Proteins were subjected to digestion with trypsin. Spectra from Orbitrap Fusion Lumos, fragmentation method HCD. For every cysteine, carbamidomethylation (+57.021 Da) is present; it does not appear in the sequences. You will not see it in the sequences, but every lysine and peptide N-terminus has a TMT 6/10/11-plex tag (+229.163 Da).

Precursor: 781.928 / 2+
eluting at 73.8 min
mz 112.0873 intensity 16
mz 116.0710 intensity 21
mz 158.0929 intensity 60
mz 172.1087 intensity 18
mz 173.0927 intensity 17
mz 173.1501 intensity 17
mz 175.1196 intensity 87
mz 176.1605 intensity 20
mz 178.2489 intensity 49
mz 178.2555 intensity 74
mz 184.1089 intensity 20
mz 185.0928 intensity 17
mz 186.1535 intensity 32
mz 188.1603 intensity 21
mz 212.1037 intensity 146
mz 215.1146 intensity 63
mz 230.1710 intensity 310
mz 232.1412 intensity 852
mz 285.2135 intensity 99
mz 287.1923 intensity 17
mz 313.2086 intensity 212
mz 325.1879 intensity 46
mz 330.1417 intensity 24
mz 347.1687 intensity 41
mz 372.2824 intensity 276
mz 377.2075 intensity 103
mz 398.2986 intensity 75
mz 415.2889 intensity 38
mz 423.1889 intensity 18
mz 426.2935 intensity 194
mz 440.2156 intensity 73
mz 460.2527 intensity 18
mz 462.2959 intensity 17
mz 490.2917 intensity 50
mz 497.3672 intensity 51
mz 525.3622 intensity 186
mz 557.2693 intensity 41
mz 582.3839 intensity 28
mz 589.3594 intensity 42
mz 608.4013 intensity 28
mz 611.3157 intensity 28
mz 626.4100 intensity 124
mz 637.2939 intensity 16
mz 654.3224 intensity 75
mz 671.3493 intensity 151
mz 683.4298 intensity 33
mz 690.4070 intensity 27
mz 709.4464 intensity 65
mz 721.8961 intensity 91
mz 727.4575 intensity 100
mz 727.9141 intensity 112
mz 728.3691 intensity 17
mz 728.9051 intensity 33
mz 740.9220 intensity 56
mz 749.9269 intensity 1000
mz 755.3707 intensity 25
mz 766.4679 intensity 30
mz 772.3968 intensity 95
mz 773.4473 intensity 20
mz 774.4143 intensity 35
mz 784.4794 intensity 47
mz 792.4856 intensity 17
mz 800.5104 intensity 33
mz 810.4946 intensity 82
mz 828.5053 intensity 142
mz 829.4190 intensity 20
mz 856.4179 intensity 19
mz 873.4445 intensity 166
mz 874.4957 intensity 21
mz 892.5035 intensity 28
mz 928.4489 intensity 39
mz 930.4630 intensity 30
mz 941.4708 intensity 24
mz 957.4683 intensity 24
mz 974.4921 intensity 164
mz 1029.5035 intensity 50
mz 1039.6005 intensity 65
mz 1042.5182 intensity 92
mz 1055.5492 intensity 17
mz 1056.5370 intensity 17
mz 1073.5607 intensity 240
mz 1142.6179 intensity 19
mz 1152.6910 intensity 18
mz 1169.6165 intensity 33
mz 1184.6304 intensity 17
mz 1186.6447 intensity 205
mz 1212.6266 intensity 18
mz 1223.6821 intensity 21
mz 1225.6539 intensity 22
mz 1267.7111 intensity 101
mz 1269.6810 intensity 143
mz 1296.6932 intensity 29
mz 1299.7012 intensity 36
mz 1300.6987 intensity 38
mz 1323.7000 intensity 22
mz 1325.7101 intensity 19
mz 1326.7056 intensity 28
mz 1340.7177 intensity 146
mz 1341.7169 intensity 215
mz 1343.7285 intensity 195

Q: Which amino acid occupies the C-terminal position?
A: R (arginine).

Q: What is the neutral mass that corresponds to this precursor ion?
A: A neutral mass of 1561.841 Da follows from (m/z − 1.00728) × 2.

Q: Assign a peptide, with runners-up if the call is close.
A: M(ox)IVTTTPNIDGR
P(correct): 0.99

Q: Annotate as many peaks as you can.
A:
m/z 175.1196: y1
m/z 232.1412: y2
m/z 347.1687: y3
m/z 460.2527: y4
m/z 671.3493: y6
m/z 772.3968: y7
m/z 873.4445: y8
m/z 974.4921: y9
m/z 1073.5607: y10
m/z 1186.6447: y11
m/z 377.2075: b1
m/z 490.2917: b2
m/z 589.3594: b3
m/z 690.4070: b4
m/z 892.5035: b6
m/z 158.0929: y1-17
m/z 215.1146: y2-17
m/z 330.1417: y3-17
m/z 557.2693: y5-17
m/z 654.3224: y6-17
m/z 755.3707: y7-17
m/z 856.4179: y8-17
m/z 957.4683: y9-17
m/z 1055.5492: y10-18
m/z 1056.5370: y10-17
m/z 1169.6165: y11-17
m/z 426.2935: b2-64
m/z 525.3622: b3-64
m/z 626.4100: b4-64
m/z 727.4575: b5-64
m/z 773.4473: b5-18
m/z 828.5053: b6-64
m/z 874.4957: b6-18
m/z 1039.6005: b8-64
m/z 1152.6910: b9-64
m/z 1267.7111: b10-64
m/z 462.2959: a2
m/z 749.9269: precursor-64^2
m/z 325.1879: internal PNI
m/z 440.2156: internal PNID
m/z 112.0873: immonium R-17
m/z 230.1710: tag ion

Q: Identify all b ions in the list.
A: b1, b2, b3, b4 and b6.